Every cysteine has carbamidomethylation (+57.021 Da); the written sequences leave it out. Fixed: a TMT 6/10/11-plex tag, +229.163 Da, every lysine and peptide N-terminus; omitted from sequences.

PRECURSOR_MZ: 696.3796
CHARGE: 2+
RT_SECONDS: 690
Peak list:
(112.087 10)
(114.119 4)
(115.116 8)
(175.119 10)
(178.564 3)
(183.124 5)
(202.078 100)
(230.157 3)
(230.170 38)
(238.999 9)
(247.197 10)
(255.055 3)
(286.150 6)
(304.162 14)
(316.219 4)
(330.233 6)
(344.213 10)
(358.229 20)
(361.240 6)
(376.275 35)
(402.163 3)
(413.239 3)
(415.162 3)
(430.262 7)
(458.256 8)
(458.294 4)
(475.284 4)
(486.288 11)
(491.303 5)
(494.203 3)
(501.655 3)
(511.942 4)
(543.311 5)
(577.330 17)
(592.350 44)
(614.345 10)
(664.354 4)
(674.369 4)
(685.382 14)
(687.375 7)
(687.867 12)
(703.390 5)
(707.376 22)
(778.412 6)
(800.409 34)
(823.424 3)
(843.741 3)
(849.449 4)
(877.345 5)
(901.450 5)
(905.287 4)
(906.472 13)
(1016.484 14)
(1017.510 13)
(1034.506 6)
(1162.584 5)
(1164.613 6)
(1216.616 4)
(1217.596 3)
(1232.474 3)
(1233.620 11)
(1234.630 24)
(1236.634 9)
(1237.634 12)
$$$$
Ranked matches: {"QQGAAN[Deamidated]TDK": "almost certain"}
Elemental formula: C52[13C]8H100N14[15N]2O21
Mass error: -0.8 ppm
Matched intensity: 47%
Protein: Peptidylprolyl isomerase (EU348_16520, A0A411DQT4)
Precursor neutral mass: 1390.745 Da
Residues the ladder does not order: none
Marked peaks:
ion	m/z
y1	376.275
y2	491.303
y3	592.350
y4	707.376
y5	778.412
y6	849.449
y7	906.472
b1	358.229
b2	486.288
b3	543.311
b4	614.345
b5	685.382
b6	800.409
b7	901.450
b8	1016.484
y8-NH3	1017.510
a1	330.233
a2	458.294
parent-H2O^2	687.375
parent-NH3^2	687.867
cleaved tag	230.170

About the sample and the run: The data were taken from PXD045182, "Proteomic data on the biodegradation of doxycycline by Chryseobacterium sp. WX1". In terms of species, the sample is from Chryseobacterium sp. P567. Conditions of this sample: strain: WX1; material: cells; time: 24 h; medium: doxycycline degradation medium. Enzyme: trypsin. Data were collected with HCD fragmentation on Orbitrap Exploris 480.